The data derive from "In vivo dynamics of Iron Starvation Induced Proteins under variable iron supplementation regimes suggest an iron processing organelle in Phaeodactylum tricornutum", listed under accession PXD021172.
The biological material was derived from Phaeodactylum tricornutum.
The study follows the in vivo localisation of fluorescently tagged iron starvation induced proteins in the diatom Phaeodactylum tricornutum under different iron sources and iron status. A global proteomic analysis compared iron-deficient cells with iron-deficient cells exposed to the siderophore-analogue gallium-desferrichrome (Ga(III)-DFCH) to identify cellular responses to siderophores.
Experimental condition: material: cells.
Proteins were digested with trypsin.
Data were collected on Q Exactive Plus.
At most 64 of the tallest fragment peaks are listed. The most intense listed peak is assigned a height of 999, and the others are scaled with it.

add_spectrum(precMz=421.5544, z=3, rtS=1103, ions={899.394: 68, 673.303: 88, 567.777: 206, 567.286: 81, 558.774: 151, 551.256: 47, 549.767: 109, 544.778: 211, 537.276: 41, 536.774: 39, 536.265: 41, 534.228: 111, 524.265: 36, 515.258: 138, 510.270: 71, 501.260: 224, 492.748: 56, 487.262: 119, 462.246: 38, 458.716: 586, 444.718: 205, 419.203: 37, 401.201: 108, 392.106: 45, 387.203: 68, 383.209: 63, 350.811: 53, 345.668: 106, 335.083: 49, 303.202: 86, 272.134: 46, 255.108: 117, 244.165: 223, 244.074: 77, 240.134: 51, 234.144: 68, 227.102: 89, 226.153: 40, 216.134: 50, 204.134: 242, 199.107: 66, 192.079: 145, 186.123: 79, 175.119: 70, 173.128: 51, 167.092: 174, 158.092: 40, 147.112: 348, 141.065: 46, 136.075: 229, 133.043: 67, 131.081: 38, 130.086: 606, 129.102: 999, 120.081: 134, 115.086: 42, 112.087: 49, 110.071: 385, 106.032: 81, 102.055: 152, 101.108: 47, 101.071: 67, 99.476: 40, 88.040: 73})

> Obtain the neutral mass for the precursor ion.
The expression (m/z − 1.00728) × 3 evaluates to 1261.641 Da.

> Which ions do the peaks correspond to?
a1 = 88.040; immonium K = 101.108; immonium E = 102.055; immonium R-NH3 = 112.087; immonium F = 120.081; y1-H2O = 129.102; y1-NH3 = 130.086; y1 = 147.112; y2-H2O = 216.134; y2 = 234.144; b2-NH3 = 255.108; b2 = 272.134; b5++ = 345.668; y9+++ = 383.209; b3 = 419.203; b7++ = 458.716; y8-H2O++ = 487.262; b8++ = 515.258; b4 = 534.228; b9-H2O++ = 549.767; b9++ = 558.774; b5-NH3 = 673.303; b7-NH3 = 899.394

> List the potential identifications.
DRFDRPELSK 0.99